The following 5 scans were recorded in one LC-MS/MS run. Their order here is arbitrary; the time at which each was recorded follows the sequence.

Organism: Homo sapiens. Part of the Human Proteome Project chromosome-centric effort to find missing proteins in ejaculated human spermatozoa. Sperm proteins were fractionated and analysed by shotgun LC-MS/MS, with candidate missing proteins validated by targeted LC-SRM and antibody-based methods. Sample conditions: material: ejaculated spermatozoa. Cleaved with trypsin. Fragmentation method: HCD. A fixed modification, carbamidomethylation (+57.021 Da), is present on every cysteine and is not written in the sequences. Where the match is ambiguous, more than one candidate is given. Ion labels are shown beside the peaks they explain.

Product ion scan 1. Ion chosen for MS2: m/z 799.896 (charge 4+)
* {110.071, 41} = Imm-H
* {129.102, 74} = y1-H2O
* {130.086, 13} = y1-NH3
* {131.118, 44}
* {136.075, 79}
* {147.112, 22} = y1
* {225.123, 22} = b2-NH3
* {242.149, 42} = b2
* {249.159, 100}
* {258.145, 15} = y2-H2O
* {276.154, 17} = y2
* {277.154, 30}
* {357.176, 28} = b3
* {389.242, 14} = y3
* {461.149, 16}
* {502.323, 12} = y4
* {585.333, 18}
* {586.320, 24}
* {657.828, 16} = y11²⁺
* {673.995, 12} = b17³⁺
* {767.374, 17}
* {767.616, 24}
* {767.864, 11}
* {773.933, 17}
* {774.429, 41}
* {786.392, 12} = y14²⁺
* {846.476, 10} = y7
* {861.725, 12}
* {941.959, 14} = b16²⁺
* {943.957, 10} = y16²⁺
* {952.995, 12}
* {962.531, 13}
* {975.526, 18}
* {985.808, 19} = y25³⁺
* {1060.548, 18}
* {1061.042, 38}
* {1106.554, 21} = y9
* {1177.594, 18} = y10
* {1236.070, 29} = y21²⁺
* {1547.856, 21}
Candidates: {"LQDIKKPEQDDWESGLHAMECALLLEK": 0.99}
tR = 69.5 min

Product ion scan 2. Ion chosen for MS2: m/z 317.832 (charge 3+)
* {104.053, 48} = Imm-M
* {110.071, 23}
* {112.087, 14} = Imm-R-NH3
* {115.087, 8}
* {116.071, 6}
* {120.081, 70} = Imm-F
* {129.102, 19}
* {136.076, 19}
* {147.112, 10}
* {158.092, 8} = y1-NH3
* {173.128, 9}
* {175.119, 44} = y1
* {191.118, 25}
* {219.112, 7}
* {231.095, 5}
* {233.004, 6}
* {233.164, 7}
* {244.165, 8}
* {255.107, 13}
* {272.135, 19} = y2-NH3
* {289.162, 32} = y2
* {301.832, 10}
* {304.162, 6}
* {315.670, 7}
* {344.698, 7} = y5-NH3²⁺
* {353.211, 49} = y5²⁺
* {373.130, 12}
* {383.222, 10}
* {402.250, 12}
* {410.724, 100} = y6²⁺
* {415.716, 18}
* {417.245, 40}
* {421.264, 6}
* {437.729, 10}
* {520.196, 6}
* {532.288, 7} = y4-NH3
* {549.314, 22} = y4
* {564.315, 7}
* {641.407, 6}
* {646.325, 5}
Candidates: {"MDRFLNR": 0.99}
tR = 20.1 min

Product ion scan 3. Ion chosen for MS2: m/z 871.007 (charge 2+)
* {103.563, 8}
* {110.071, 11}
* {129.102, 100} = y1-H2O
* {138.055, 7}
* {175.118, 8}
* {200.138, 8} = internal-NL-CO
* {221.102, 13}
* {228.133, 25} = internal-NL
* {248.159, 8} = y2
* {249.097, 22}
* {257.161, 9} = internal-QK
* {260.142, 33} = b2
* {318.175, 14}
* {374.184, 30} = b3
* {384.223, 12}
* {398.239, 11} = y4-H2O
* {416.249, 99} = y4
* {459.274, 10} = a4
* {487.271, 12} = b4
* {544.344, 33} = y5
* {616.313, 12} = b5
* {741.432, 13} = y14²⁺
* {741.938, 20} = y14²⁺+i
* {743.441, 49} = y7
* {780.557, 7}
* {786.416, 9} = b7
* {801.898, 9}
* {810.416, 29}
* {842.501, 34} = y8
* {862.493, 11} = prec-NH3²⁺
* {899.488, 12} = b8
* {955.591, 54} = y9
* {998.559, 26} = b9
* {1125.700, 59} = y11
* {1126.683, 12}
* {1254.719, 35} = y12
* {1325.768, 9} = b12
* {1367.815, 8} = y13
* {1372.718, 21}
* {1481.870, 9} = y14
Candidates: {"MKNLEGIIVAQKPATK": 0.99}
tR = 42.6 min

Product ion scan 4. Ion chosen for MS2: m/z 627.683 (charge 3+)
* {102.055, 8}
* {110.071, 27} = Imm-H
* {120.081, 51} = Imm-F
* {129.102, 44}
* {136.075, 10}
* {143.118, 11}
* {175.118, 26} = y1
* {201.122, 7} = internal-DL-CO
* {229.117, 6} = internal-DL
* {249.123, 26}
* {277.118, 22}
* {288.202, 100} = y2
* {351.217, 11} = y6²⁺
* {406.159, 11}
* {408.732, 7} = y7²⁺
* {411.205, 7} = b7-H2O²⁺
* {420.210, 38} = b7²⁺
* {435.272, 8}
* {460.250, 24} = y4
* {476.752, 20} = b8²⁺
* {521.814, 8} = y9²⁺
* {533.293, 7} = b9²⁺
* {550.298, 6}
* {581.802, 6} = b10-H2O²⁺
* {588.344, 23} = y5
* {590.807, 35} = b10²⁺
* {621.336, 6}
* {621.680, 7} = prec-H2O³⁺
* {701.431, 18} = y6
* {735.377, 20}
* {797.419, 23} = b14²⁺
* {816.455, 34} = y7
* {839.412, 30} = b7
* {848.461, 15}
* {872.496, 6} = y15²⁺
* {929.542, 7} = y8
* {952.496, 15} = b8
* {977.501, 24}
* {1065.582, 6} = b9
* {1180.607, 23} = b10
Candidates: {"HSRPVFDLLDLKGDLR": 0.99}
tR = 62.3 min

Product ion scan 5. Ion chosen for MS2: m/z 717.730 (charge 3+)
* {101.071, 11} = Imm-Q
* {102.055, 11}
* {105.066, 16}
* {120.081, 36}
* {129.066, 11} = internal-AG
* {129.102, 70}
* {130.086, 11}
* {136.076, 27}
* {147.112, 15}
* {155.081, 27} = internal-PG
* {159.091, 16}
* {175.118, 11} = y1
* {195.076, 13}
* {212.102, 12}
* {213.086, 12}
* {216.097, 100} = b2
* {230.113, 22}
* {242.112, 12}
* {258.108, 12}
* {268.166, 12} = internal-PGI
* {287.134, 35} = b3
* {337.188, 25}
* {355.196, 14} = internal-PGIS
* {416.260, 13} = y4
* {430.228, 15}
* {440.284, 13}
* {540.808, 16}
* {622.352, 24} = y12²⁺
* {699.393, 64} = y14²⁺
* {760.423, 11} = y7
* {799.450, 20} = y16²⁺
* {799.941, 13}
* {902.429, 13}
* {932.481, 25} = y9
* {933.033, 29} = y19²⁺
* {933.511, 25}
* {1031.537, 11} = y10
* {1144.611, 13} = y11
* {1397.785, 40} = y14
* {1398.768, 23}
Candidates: {"SQAPGISLPGVLVGN(+0.98)KTDLAGR": 0.99}
tR = 64.4 min